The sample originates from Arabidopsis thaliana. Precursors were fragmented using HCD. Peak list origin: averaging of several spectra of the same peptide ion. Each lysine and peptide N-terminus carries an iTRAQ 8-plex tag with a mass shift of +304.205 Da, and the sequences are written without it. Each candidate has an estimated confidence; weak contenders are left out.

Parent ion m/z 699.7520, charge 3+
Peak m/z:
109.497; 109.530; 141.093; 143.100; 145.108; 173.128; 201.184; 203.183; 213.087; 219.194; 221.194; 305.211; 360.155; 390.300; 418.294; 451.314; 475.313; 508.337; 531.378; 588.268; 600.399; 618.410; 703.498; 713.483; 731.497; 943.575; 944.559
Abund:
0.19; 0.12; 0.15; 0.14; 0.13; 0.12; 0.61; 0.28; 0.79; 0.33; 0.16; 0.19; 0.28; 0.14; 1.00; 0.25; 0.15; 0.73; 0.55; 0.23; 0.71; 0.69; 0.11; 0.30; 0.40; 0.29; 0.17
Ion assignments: y1 +K = 451.314; y2 +G = 508.337; b1 +L = 418.294; b2 +L = 531.378; b3 +S = 618.410; b4 +L = 731.497; b6 +PD = 943.575; b3-H2O = 600.399; b4-H2O = 713.483; a1 = 390.300; a4 = 703.498; int. PD = 213.087; int. PDF = 360.155; int. PDFLD = 588.268; tag ion = 305.211
Matches:
1. LLSLPDFLDASIGK [very strong, 99%]
Molecular formula: C83[13C]14H161N21[15N]2O27; Intensity explained: 72%; Backbone bonds with an ion: 7 of 13; Protein: ATPase GET3B (GET3B, A1L4Y1); Location: 247-260; Residues whose order the peaks leave open: P5-D6, F7-I12